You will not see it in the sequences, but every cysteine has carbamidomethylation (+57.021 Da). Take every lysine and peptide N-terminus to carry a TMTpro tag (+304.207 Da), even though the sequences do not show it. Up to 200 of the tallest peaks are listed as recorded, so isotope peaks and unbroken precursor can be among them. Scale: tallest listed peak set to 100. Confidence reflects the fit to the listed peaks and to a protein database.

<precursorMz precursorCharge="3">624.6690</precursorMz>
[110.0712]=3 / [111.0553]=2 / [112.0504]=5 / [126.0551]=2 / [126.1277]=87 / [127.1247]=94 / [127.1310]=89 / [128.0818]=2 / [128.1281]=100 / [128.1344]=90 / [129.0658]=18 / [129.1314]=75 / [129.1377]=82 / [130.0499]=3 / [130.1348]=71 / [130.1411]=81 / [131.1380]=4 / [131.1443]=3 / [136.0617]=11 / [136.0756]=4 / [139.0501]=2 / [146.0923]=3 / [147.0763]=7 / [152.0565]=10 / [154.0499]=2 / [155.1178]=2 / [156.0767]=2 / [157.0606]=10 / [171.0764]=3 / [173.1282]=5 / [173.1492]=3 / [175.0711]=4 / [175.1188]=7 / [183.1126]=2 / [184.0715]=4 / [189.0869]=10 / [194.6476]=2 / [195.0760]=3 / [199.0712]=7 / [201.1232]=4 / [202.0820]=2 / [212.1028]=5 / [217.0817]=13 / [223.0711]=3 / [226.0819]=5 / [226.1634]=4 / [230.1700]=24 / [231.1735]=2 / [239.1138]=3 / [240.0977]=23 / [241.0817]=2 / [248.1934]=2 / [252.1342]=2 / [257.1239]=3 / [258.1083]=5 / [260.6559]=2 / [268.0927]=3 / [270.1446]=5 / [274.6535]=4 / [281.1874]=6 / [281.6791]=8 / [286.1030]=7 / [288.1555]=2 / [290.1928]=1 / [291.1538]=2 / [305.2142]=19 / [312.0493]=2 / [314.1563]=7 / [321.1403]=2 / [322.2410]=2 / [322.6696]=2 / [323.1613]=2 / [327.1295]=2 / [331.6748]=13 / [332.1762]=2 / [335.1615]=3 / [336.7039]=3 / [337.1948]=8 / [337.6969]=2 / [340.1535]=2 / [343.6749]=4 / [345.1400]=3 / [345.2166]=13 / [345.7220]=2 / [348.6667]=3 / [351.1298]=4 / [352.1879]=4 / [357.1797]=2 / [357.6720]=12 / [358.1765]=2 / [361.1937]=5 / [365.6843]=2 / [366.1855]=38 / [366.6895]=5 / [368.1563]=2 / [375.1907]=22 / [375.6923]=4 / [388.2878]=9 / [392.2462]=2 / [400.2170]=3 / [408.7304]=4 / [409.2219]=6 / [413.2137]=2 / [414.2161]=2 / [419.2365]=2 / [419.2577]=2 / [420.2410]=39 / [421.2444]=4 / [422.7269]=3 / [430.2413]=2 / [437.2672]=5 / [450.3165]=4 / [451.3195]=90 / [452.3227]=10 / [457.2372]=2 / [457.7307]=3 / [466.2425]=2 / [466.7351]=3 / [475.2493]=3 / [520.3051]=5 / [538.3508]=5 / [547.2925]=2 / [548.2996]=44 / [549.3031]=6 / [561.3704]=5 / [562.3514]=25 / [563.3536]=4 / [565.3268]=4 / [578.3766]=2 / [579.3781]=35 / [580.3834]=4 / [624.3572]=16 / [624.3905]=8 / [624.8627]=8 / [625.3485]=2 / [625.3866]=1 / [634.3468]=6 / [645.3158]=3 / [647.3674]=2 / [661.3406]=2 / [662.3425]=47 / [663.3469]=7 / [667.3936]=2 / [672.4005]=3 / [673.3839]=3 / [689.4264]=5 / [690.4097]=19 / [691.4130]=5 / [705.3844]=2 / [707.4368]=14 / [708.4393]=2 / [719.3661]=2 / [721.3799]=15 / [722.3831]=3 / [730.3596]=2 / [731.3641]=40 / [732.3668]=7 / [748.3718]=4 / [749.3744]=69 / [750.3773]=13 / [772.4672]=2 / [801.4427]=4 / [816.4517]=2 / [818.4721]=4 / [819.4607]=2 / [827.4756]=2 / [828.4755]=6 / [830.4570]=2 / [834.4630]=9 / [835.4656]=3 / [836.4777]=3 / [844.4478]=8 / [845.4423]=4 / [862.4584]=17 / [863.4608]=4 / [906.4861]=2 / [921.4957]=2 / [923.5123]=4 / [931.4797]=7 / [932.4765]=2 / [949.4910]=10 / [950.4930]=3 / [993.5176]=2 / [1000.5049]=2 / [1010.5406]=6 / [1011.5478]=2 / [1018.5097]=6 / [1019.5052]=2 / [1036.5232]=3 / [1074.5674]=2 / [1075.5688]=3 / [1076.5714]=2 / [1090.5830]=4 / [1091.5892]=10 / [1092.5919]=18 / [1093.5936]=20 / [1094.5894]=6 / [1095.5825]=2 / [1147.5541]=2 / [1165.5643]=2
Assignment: DQNSLSSEQQK, confident, 99%
Elemental formula: C65[13C]14H132N18[15N]4O29
Calculated mass: 1870.9882 Da
Error: -1.6 ppm
Intensity explained: 74%
Cleavages seen: 10 of 10
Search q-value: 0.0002
Protein: Lysophospholipid acyltransferase 5 (LPCAT3, Q6P1A2)
Location: 165-175
Precursor neutral mass: 1870.985 Da
Residues the ladder does not order: none
Interpreted peaks: reporter ion (128.13); reporter ion (127.12); reporter ion (128.13); y1 (451.32); reporter ion (127.13); reporter ion (126.13); reporter ion (129.14); reporter ion (130.14); reporter ion (129.13); reporter ion (130.13); b4 (749.37); b3 (662.34); b2 (548.30); b4-H2O (731.36); b1 (420.24); y2 (579.38); y2-NH3 (562.35); internal EQ-H2O (240.10); whole tag (305.21); y3-NH3 (690.41); b5 (862.46); a4 (721.38); y3 (707.44); internal SE (217.08); b4 isotope (750.38); y1 isotope (452.32); internal SE-CO (189.09); internal SS-H2O (157.06); b6 (949.49); a5 (834.46); y2-NH3²⁺ (281.68); b5-H2O (844.45); b6-H2O (931.48); b3 isotope (663.35); internal SS-CO (147.08); b4-H2O isotope (732.37); internal SE-H2O (199.07); b7-H2O (1018.51); y6 (1010.54); a3 (634.35); b2 isotope (549.30); internal EQ (258.11); y2-H2O (561.37); internal SLS-H2O (270.14); internal SL-CO (173.13); y3-H2O (689.43); a2 (520.31); y3-NH3 isotope (691.41); internal SS (175.07); b5 isotope (863.46); y5 (923.51); y2 isotope (580.38); internal NS-H2O (184.07); internal SL (201.12); y2-NH3 isotope (563.35); b1 isotope (421.24); reporter ion (131.14); y4-H2O (818.47); y1²⁺ (226.16); internal QQ (257.12); internal SEQ (345.14); b7 (1036.52); b6 isotope (950.49); a4 isotope (722.38); reporter ion (131.14); y4 (836.48); b3-NH3 (645.32); a5 isotope (835.47); b7-H2O isotope (1019.51); a1 (392.25); y3 isotope (708.44); a6 (921.50); y6-NH3 (993.52); b8 (1165.56); internal SLS (288.16); internal SL-H2O (183.11); b6-H2O isotope (932.48); internal SEQ-H2O (327.13); y6 isotope (1011.55); internal NS (202.08); b8-H2O (1147.55); y5-NH3 (906.49); y2²⁺ (290.19)

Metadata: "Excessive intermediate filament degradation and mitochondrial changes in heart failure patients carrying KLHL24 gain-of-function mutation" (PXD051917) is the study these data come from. This one is from Homo sapiens. Proteins were cut into peptides with trypsin. For these measurements the instrument was Orbitrap Exploris 480 and fragmentation was done by HCD.